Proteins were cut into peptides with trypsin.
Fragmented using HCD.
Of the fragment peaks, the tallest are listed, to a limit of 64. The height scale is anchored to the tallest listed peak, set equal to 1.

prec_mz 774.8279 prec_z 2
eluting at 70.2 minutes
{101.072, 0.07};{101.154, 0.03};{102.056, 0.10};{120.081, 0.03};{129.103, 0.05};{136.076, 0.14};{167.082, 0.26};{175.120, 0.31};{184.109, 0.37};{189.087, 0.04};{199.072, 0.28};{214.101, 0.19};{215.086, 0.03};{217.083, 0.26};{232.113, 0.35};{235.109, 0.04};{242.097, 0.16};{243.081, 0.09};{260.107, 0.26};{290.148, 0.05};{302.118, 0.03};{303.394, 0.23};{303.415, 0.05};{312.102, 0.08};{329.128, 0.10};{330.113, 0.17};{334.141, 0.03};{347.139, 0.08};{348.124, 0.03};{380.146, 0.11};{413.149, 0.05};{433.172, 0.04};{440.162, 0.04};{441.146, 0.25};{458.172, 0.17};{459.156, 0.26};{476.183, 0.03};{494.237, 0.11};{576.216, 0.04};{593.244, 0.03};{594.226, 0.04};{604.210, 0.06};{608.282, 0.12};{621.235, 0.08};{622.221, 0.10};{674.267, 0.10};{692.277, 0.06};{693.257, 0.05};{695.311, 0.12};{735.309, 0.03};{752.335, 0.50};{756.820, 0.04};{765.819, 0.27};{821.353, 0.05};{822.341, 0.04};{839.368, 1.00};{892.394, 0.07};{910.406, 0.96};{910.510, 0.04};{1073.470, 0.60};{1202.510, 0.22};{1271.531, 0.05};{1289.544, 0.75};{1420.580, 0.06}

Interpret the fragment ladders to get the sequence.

The precursor is at m/z 774.8279, its charge is 2+, and its neutral mass is 1547.641 Da.

Here is the y series, read from the C-terminus and starting from water plus a proton (19.018):
y1 175.120: +156.102 = R
y2 290.148: +115.028 = D
y4 494.237: +204.089 = a gap (could be F + G, in either order)
y5 608.282: +114.045 = N
y6 695.311: +87.029 = S
y7 752.335: +57.024 = G
y8 839.368: +87.033 = S
y9 910.406: +71.038 = A
y10 1073.470: +163.064 = Y
y11 1202.510: +129.040 = E
y12 1289.544: +87.034 = S
y13 1420.580: +131.036 = M
From the final y ion to the full peptide (MH+): 128.07 = Q

b ions read from the N-terminal end; the starting point is a proton (1.007):
b2 260.107: +259.100 = a gap (could be C(+57.02) + V, or M + Q, in either order)
b3 347.139: +87.032 = S
b4 476.183: +129.044 = E

So far the sequence reads QMSEYASGSN<204.089>DR, with masses in place of the unread parts.

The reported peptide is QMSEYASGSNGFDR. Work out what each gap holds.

204.089 Da is GF, whose residues add up to 204.090.
Total: 1547.631 Da calculated, 1547.641 Da from the precursor.

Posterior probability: 99%
Peak labels: {"101.07": "a1", "102.06": "immonium E", "120.08": "immonium F", "136.08": "immonium Y", "175.12": "y1", "189.09": "int SE-CO", "199.07": "int SE-H2O", "217.08": "int SE", "232.11": "a2", "235.11": "int YA", "242.10": "b2-H2O", "243.08": "b2-NH3", "260.11": "b2", "290.15": "y2", "329.13": "b3-H2O", "330.11": "b3-NH3", "347.14": "b3", "348.12": "int MSE", "380.15": "int SEY", "458.17": "b4-H2O", "459.16": "b4-NH3", "476.18": "b4", "494.24": "y4", "593.24": "y11-NH3++", "608.28": "y5", "621.24": "b5-H2O", "622.22": "b5-NH3", "692.28": "b6-H2O", "693.26": "b6-NH3", "695.31": "y6", "735.31": "y7-NH3", "752.34": "y7", "765.82": "prec-H2O++", "821.35": "y8-H2O", "822.34": "y8-NH3", "839.37": "y8", "892.39": "y9-H2O", "910.41": "y9", "1073.47": "y10", "1202.51": "y11", "1271.53": "y12-H2O", "1289.54": "y12", "1420.58": "y13"}